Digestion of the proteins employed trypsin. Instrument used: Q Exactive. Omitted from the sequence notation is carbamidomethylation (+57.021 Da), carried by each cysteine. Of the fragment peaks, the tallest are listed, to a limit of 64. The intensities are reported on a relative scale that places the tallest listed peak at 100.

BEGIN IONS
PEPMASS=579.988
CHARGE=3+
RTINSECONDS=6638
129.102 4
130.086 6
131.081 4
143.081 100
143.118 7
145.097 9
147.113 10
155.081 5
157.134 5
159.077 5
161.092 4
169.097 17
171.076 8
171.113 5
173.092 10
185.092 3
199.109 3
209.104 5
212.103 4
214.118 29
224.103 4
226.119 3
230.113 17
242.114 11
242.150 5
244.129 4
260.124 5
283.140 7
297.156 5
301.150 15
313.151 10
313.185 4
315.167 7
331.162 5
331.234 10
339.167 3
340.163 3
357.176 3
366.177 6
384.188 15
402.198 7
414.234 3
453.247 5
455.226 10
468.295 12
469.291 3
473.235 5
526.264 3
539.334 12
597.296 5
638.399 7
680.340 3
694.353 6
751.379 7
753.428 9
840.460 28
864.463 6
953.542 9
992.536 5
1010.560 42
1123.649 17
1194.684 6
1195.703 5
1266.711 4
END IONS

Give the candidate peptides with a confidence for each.
AAATSAAALGLSDVAHALK
How sure: 0.99

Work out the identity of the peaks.
y1-18 = 129.102, y1-17 = 130.086, internal-SA-28 = 131.081, b2 = 143.081, internal-LG-28 = 143.118, internal-AT-28 = 145.097, y1 = 147.113, internal-AT-18 = 155.081, internal-SA = 159.077, internal-LG = 171.113, internal-AT = 173.092, internal-AH = 209.104, internal-SAA-18 = 212.103, b3 = 214.118, internal-AAT-18 = 226.119, internal-SAA = 230.113, internal-ATS-18 = 242.114, internal-ALG = 242.150, internal-AAT = 244.129, internal-ATS = 260.124, b4-18 = 297.156, internal-SAAA = 301.150, internal-AALG = 313.185, b4 = 315.167, internal-AATS = 331.162, y3 = 331.234, b5-18 = 384.188, b5 = 402.198, b6-18 = 455.226, y4 = 468.295, b6 = 473.235, b7-18 = 526.264, y5 = 539.334, b8-18 = 597.296, y6 = 638.399, y7 = 753.428, y8 = 840.460, y9 = 953.542, y10 = 1010.560, y11 = 1123.649, y12 = 1194.684